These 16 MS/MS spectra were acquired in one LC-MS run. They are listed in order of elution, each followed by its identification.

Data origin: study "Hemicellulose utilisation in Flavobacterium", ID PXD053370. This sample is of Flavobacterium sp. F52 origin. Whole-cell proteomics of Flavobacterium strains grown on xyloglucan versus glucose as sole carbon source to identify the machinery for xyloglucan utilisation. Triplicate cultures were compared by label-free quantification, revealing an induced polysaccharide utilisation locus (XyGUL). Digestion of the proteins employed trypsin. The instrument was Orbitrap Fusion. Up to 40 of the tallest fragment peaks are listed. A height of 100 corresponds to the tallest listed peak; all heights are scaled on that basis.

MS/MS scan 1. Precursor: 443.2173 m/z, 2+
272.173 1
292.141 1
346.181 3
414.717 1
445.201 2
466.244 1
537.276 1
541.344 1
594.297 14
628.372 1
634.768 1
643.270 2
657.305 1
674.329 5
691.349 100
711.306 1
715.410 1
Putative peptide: GHPGAQYR - near certain, 99%
Modified residues: none
Elemental formula: C38H56N14O11
Cleavages seen: 5 of 7
Residues whose order the peaks leave open: Q6-R8
Peak labels: 466.244 [y3]; 537.276 [y4]; 594.297 [y5]; 691.349 [y6]; 346.181 [y6 2+]; 414.717 [y7 2+]; 292.141 [b3]; 674.329 [y6-NH3]

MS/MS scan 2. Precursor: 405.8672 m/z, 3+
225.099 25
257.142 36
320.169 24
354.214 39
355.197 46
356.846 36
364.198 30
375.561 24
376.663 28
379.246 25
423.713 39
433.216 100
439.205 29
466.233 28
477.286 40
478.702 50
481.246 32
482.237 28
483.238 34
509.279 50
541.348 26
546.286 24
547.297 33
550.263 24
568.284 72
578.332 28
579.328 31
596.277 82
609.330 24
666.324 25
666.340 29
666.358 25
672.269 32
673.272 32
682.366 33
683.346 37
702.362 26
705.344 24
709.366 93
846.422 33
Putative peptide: FHFTHDNGIK - very likely, 90%
Modified residues: none
Elemental formula: C56H78N16O15
Cleavages seen: 5 of 9
Residues whose order the peaks leave open: F3-T4, D6-G8, I9-K10
Peak labels: 546.286 [y5]; 683.346 [y6]; 466.233 [y8 2+]; 356.846 [y9 3+]; 478.702 [b8 2+]; 666.324 [y6-NH3]; 257.142 [a2]

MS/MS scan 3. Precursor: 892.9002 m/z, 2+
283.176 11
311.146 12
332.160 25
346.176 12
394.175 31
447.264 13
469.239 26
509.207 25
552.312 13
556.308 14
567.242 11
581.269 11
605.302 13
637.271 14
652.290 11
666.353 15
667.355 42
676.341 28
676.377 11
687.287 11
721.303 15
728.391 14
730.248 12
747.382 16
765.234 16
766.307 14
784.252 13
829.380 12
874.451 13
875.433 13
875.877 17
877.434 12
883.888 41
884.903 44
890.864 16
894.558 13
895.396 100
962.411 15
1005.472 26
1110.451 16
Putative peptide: KNTPYAAQMAAEDC[Carbamidomethyl]SK - very likely, 90%
Modified residues: carbamidomethylation on C14
Elemental formula: C73H117N21O27S2
Cleavages seen: 6 of 15
Residues whose order the peaks leave open: K1-T3, P4-A6, A7-Q8, A10-E12, C14-K16
Peak labels: 394.175 [y3]; 509.207 [y4]; 1110.451 [y10]; 721.303 [y13 2+]; 874.451 [b8]; 1005.472 [b9]; 883.888 [prec-H2O 2+]; 332.160 [internal PYA]

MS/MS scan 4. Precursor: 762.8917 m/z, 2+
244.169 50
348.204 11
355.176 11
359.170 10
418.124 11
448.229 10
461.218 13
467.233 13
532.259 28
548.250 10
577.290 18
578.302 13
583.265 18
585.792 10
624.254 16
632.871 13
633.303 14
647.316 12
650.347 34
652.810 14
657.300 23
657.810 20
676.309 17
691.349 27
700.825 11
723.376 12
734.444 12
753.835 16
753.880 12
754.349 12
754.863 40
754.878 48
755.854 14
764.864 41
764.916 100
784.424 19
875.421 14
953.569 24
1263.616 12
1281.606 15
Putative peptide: KGSGMATEIGYSVPK - very likely, 90%
Modified residues: none
Elemental formula: C66H109N17O22S
Cleavages seen: 6 of 14
Residues whose order the peaks leave open: K1-M5, E8-I9, G10-Y11, S12-V13, P14-K15
Peak labels: 244.169 [y2]; 650.347 [y6]; 461.218 [b5]; 532.259 [b6]; 633.303 [b7]; 875.421 [b9]; 548.250 [b11 2+]; 1281.606 [b13]; 583.265 [b12-NH3 2+]; 1263.616 [b13-H2O]; 753.880 [prec-H2O 2+]

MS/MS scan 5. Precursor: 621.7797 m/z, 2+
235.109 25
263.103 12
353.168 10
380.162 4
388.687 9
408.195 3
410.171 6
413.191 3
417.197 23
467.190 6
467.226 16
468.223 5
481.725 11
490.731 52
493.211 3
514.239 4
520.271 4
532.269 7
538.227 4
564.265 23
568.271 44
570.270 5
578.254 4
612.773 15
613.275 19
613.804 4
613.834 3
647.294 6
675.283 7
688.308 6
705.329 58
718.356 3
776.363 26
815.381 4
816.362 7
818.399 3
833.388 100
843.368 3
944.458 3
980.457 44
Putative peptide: DFFGAHTYER - near certain, 99%
Modified residues: none
Elemental formula: C57H75N15O17
Cleavages seen: 7 of 9
Residues whose order the peaks leave open: Y8-R10
Peak labels: 467.226 [y3]; 568.271 [y4]; 705.329 [y5]; 353.168 [y5 2+]; 776.363 [y6]; 388.687 [y6 2+]; 833.388 [y7]; 417.197 [y7 2+]; 980.457 [y8]; 490.731 [y8 2+]; 564.265 [y9 2+]; 263.103 [b2]; 410.171 [b3]; 467.190 [b4]; 538.227 [b5]; 675.283 [b6]; 688.308 [y5-NH3]; 815.381 [y7-H2O]; 816.362 [y7-NH3]; 408.195 [y7-H2O 2+]; 481.725 [y8-H2O 2+]; 235.109 [a2]; 647.294 [a6]; 612.773 [prec-H2O 2+]; 413.191 [internal FGAH]; 613.275 [prec-H2O 2+ M+1]

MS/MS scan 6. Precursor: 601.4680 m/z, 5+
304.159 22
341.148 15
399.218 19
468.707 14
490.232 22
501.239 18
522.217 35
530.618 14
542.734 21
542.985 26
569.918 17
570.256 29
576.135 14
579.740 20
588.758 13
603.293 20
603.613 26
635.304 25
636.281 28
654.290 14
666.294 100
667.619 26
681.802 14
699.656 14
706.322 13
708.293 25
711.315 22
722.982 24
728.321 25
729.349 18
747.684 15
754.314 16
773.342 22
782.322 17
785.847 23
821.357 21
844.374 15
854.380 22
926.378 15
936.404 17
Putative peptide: YDKDIEGWGMTHDDKYIYHSDGTEK - very likely, 90%
Modified residues: none
Elemental formula: C132H187N33O46S
Cleavages seen: 10 of 24
Residues whose order the peaks leave open: Y1-D4, E6-G7, G9-M10, D13-I17, S20-K25
Peak labels: 636.281 [y6]; 773.342 [y7]; 936.404 [y8]; 468.707 [y8 2+]; 785.847 [y13 2+]; 854.380 [y14 2+]; 569.918 [y14 3+]; 603.613 [y15 3+]; 666.294 [y17 3+]; 728.321 [y18 3+]; 522.217 [b4]; 635.304 [b5]; 821.357 [b7]; 570.256 [y14 3+ M+1]

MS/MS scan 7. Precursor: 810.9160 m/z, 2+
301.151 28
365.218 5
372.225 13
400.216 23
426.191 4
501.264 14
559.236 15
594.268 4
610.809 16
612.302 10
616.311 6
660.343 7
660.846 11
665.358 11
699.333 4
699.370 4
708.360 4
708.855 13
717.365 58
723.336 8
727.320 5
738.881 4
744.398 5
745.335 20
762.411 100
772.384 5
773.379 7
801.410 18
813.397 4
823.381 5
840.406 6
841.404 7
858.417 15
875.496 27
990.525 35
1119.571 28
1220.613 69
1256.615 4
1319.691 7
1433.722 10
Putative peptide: SVNVTEDLPGKDFAK selected as M+1 - very likely, 90%
Modified residues: none
Elemental formula: C71H114N18O25
Cleavages seen: 9 of 14
Residues whose order the peaks leave open: S1-V2, G10-D12, F13-K15
Peak labels: 365.218 [y3]; 665.358 [y6]; 762.411 [y7]; 875.496 [y8]; 990.525 [y9]; 1119.571 [y10]; 1220.613 [y11]; 610.809 [y11 2+]; 1319.691 [y12]; 660.343 [y12 2+]; 1433.722 [y13]; 717.365 [y13 2+]; 301.151 [b3]; 400.216 [b4]; 501.264 [b5]; 745.335 [b7]; 858.417 [b8]; 744.398 [y7-H2O]; 708.360 [y13-H2O 2+]; 708.855 [y13-NH3 2+]; 612.302 [b6-H2O]; 727.320 [b7-H2O]; 840.406 [b8-H2O]; 372.225 [a4]; 801.410 [prec-H2O 2+]; 616.311 [internal PGKDFA]; 660.846 [y12 2+ M+1]; 841.404 [b8-H2O M+1]

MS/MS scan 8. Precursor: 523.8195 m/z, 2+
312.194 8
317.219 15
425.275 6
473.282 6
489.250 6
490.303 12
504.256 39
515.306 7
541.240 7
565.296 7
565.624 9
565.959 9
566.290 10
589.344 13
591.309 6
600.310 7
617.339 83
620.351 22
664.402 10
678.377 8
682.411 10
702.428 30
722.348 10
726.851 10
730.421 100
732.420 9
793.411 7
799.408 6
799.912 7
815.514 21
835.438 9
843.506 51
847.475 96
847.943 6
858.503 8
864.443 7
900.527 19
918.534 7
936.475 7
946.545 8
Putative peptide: RAFEIILGK - near certain, 99%
Modified residues: none
Elemental formula: C49H83N13O12
Cleavages seen: 5 of 8
Residues whose order the peaks leave open: R1-E4
Peak labels: 317.219 [y3]; 504.256 [b4]; 617.339 [b5]; 730.421 [b6]; 843.506 [b7]; 900.527 [b8]; 600.310 [b5-NH3]; 589.344 [a5]; 702.428 [a6]; 815.514 [a7]; 515.306 [prec-NH3 2+]

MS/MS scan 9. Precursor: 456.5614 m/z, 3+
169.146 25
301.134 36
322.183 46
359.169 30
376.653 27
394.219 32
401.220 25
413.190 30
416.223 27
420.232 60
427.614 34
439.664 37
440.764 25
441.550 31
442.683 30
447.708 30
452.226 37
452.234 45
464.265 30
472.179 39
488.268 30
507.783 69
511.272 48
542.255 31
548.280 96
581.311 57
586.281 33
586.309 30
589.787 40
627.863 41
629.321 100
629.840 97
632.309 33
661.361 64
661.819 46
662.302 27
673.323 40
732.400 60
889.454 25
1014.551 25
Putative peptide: WSTNFALHYTK - very likely, 90%
Modified residues: none
Elemental formula: C65H90N16O17
Cleavages seen: 3 of 10
Residues whose order the peaks leave open: W1-F5, H8-K11
Peak labels: 548.280 [y4]; 661.361 [y5]; 732.400 [y6]; 322.183 [y5-H2O 2+]; 472.179 [b4-NH3]

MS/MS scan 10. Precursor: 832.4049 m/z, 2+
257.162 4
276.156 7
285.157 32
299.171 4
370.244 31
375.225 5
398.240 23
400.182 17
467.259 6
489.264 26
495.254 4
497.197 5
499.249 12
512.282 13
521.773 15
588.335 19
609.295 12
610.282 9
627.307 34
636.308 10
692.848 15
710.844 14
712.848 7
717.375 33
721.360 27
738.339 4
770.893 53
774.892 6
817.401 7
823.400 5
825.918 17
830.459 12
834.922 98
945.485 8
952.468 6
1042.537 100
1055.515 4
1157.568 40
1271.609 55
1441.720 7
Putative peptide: DKHEVEGFFGTELR - very likely, 90%
Modified residues: none
Elemental formula: C74H110N20O24
Cleavages seen: 4 of 13
Residues whose order the peaks leave open: H3-V5, G7-R14
Peak labels: 1055.515 [y9]; 710.844 [y12 2+]; 774.892 [y13 2+]; 609.295 [b5]; 738.339 [b6]; 823.400 [prec-H2O 2+]

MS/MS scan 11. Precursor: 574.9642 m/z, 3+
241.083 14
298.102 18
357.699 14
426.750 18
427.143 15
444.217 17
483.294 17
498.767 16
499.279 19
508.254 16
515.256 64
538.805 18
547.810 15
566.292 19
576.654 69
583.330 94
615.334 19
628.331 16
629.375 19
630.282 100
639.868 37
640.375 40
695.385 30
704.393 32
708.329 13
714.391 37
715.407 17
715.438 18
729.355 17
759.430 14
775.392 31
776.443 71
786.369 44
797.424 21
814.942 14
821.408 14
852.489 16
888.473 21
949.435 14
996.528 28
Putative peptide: EGEELAELHEQIVVK - near certain, 99%
Modified residues: none
Elemental formula: C75H123N19O27
Cleavages seen: 8 of 14
Residues whose order the peaks leave open: G2-E3, E10-K15
Peak labels: 715.438 [y6]; 852.489 [y7]; 426.750 [y7 2+]; 483.294 [y8 2+]; 547.810 [y9 2+]; 583.330 [y10 2+]; 639.868 [y11 2+]; 704.393 [y12 2+]; 797.424 [y14 2+]; 538.805 [y9-H2O 2+]; 695.385 [y12-H2O 2+]; 298.102 [b3-H2O]; 427.143 [b4-H2O]; 640.375 [y11 2+ M+1]

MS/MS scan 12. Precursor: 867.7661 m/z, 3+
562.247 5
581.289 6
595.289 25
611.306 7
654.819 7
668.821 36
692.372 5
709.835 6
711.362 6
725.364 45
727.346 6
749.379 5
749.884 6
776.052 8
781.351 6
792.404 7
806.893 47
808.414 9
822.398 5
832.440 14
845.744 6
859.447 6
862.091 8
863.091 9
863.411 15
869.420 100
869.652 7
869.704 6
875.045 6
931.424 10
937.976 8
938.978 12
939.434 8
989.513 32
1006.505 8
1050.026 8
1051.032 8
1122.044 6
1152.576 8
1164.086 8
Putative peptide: FQNLSHPDLHFIYPTVTTEDVK - very likely, 90%
Modified residues: none
Elemental formula: C120H177N29O36
Cleavages seen: 8 of 21
Residues whose order the peaks leave open: F1-L4, P7-D8, L9-H10, P14-K22
Peak labels: 989.513 [y9]; 1152.576 [y10]; 937.976 [y16 2+]; 1006.505 [y17 2+]; 1050.026 [y18 2+]; 727.346 [b6]; 939.434 [b8]; 595.289 [b10 2+]; 668.821 [b11 2+]; 725.364 [b12 2+]; 806.893 [b13 2+]; 862.091 [prec-NH3 3+]

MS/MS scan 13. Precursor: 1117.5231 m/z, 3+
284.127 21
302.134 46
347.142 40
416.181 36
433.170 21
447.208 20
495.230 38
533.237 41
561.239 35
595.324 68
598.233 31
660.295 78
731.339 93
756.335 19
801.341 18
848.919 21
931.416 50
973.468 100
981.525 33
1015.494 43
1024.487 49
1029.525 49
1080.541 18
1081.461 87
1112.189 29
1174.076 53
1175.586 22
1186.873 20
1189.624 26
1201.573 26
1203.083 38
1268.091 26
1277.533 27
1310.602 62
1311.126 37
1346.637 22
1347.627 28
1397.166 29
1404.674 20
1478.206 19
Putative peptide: DVSMQVASMGADTLSYKDFDPAFVESELAAR - very likely, 90%
Modified residues: none
Elemental formula: C145H224N36O51S2
Cleavages seen: 8 of 30
Residues whose order the peaks leave open: D1-S3, S8-M9, G10-T13, L14-D20, P21-R31
Peak labels: 1189.624 [y11]; 595.324 [y11 2+]; 1029.525 [y18 2+]; 1201.573 [y22 2+]; 1310.602 [y24 2+]; 302.134 [b3]; 433.170 [b4]; 561.239 [b5]; 660.295 [b6]; 731.339 [b7]; 1081.461 [b20 2+]; 284.127 [b3-H2O]; 801.341 [b8-NH3]; 931.416 [b9-H2O]; 533.237 [a5]

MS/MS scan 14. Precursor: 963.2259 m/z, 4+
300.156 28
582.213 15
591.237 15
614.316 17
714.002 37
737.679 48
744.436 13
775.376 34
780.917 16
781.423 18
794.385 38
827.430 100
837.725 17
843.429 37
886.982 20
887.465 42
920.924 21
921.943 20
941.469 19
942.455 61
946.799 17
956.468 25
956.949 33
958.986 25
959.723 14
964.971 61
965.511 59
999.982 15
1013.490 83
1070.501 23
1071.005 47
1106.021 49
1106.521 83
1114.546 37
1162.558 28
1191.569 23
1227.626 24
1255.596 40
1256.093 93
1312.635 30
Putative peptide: NVGALYHTASYADKDYAAIDALGEILTADPSGYLYK - very likely, 90%
Modified residues: none
Elemental formula: C175H261N41O57
Cleavages seen: 11 of 35
Residues whose order the peaks leave open: N1-A17, A18-D20, P30-K36
Peak labels: 827.430 [y7]; 942.455 [y8]; 1013.490 [y9]; 1114.546 [y10]; 1227.626 [y11]; 614.316 [y11 2+]; 920.924 [b17 2+]; 1070.501 [b20 2+]; 714.002 [b20 3+]; 1106.021 [b21 2+]; 737.679 [b21 3+]; 1162.558 [b22 2+]; 775.376 [b22 3+]; 794.385 [b23 3+]; 1255.596 [b24 2+]; 300.156 [internal AID]; 1071.005 [b20 2+ M+1]; 1106.521 [b21 2+ M+1]; 1256.093 [b24 2+ M+1]

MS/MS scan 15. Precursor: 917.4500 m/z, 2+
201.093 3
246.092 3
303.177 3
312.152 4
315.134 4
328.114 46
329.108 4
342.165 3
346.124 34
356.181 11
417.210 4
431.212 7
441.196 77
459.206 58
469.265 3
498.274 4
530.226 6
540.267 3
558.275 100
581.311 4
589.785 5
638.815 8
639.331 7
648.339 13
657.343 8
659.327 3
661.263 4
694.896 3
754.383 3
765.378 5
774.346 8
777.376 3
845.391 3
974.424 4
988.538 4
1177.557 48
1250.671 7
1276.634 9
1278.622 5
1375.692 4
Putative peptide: [Acetyl]-SESLVVPTMAEMLAEGK - very likely, 90%
Modified residues: acetylation on the N-terminus
Elemental formula: C78H132N18O28S2
Cleavages seen: 6 of 16
Residues whose order the peaks leave open: S1-S3, P7-A10, M12-K17
Peak labels: 648.339 [y6]; 777.376 [y7]; 1177.557 [y11]; 1276.634 [y12]; 638.815 [y12 2+]; 1375.692 [y13]; 346.124 [b3]; 459.206 [b4]; 558.275 [b5]; 657.343 [b6]; 328.114 [b3-H2O]; 441.196 [b4-H2O]; 540.267 [b5-H2O]; 639.331 [b6-H2O]; 431.212 [a4]; 530.226 [internal PTMAE]; 661.263 [internal PTMAEM]

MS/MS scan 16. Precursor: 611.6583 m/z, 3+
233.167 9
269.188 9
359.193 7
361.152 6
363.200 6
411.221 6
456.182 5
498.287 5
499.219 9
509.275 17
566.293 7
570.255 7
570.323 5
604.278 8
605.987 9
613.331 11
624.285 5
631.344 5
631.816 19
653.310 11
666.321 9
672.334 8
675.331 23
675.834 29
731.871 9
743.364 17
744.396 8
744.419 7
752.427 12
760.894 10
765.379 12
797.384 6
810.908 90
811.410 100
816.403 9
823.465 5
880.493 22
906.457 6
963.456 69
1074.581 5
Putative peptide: VITGLSMGGHGALYLSTR - near certain, 99%
Modified residues: none
Elemental formula: C80H133N23O24S
Cleavages seen: 10 of 17
Residues whose order the peaks leave open: V1-I2, T3-G4, L13-L15, S16-R18
Peak labels: 363.200 [y3]; 752.427 [y6]; 823.465 [y7]; 880.493 [y8]; 509.275 [y9 2+]; 566.293 [y11 2+]; 631.816 [y12 2+]; 675.331 [y13 2+]; 731.871 [y14 2+]; 810.908 [y16 2+]; 666.321 [y13-H2O 2+]; 605.987 [prec-NH3 3+]; 359.193 [internal TGLS]; 675.834 [y13 2+ M+1]; 811.410 [y16 2+ M+1]